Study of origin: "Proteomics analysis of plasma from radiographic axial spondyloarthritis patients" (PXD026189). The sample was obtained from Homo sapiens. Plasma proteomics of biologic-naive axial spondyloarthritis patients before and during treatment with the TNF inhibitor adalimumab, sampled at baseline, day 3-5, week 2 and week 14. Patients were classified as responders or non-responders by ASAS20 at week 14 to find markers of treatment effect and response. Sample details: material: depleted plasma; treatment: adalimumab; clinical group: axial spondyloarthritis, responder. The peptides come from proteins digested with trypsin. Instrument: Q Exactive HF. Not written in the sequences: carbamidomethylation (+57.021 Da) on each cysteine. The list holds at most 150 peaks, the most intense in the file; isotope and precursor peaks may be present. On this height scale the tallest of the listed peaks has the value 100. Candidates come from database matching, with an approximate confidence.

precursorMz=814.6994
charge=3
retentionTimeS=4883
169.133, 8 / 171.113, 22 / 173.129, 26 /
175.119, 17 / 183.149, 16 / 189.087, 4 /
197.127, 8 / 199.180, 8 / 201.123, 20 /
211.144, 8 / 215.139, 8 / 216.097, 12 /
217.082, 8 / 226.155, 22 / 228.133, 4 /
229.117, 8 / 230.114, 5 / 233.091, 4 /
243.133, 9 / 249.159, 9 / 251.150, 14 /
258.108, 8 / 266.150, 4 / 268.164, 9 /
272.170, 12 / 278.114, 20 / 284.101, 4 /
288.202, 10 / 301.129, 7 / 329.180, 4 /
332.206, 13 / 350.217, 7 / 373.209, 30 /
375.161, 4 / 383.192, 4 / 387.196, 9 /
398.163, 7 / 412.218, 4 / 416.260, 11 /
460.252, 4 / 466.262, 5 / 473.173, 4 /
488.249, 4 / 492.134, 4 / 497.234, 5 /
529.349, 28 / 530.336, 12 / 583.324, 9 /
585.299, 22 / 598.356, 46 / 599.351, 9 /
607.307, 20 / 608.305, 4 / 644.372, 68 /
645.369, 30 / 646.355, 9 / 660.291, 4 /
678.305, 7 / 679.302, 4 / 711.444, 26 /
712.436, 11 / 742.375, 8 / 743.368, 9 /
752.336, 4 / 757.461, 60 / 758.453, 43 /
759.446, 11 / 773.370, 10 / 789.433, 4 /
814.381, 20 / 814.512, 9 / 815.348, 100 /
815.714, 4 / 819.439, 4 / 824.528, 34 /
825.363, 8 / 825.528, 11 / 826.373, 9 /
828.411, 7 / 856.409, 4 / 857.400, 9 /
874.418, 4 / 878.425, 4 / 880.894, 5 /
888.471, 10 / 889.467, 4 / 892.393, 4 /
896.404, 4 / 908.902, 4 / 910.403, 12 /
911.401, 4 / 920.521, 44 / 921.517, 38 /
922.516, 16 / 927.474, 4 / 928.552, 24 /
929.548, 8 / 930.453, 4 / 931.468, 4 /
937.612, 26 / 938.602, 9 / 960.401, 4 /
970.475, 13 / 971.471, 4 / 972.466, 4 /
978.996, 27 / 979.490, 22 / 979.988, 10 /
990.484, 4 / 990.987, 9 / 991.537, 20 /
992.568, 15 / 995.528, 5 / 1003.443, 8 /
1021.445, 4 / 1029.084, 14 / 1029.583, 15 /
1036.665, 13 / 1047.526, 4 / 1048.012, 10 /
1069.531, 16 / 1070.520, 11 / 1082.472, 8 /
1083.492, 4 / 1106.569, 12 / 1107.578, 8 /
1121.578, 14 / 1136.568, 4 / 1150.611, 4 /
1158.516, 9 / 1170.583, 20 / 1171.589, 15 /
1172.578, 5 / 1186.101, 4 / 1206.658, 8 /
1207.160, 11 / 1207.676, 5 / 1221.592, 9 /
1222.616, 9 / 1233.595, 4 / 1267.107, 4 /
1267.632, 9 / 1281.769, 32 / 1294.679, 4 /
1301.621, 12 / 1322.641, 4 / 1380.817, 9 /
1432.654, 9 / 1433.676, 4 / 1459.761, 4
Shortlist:
1. SLWNGDTGECTDN(deam)AYIDIQLR (very likely)
Elemental formula: C103H156N28O39S | Calculated mass: 2441.0805 Da | Error: -1.7 ppm | Matched intensity: 23% | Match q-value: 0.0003 | Source protein: Kininogen-1 (KNG1, P01042) | Position in protein: 220-240 | Species: Homo sapiens | Order not fixed by the main ion series: S1-L2, N4-E9
Labelled peaks:
173.129	a2+
175.119	y1+
201.123	b2+
288.202	y2+
387.196	b3+
416.260	y3+
473.173	internal WNGD
529.349	y4+
644.372	y5+
757.461	y6+
826.373	y14-NH3++
920.521	y7+
921.517	y7+ M+1
922.516	y7+ M+2
960.401	b9+
991.537	y8+
1106.569	y9+
1107.578	y9+ M+1
1221.592	y10+
1322.641	y11+